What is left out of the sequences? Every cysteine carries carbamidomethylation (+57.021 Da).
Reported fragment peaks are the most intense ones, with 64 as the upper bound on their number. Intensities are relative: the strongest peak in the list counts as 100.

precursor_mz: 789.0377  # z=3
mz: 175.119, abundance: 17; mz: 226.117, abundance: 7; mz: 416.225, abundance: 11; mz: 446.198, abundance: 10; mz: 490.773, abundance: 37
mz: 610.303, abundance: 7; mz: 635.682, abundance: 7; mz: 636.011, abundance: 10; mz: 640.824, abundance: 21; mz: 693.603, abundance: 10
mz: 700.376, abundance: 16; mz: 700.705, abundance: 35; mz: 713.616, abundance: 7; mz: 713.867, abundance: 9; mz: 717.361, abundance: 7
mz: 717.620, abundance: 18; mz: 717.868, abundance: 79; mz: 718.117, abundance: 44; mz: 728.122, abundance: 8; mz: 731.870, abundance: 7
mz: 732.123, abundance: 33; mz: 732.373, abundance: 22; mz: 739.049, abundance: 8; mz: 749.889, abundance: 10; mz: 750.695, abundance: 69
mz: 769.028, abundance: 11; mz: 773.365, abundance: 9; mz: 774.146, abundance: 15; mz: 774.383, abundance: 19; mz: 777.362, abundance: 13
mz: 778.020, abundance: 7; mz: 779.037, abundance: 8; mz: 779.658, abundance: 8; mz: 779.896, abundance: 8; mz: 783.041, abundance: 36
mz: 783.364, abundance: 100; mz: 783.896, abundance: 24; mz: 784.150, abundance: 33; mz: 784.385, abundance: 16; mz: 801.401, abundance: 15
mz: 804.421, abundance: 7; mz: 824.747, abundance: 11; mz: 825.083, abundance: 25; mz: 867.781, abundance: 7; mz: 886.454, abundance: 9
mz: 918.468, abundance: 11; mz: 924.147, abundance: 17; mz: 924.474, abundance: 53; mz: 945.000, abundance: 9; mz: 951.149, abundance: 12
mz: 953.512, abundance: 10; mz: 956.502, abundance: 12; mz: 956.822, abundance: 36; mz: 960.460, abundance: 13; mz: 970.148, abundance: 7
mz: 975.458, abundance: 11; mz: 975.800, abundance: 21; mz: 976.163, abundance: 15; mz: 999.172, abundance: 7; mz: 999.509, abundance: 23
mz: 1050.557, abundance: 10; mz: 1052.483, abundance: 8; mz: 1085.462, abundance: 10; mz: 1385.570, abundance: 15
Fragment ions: 175.119: y1; 416.225: y4; 610.303: y6; 490.773: y9++; 640.824: y12++; 960.460: y18++; 750.695: y21+++; 446.198: b4; 1085.462: b10; 1385.570: b13; 1052.483: b20++; 783.041: precursor-H2O+++; 783.364: precursor-NH3+++
Sequence: DSSRHSASQEGQDTIRGHPGSR
Posterior probability: 0.90
Lower-ranked matches: -
Modifications: none
Monoisotopic mass: 2364.0915 Da
Cleavages seen: 8 of 21
Source protein: Filaggrin (FLG, P20930)
Protein positions: 3744-3765
Organism: Homo sapiens
Order taken from the database: S2-R4, H5-E10, G11-D13, T14-R16, G17-H18, P19-G20

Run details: Taxonomy: Homo sapiens. Sample conditions: material: healthy skin; clinical group: healthy volunteer. The proteins had been digested by trypsin. The instrument was Q Exactive, and the fragmentation method was HCD.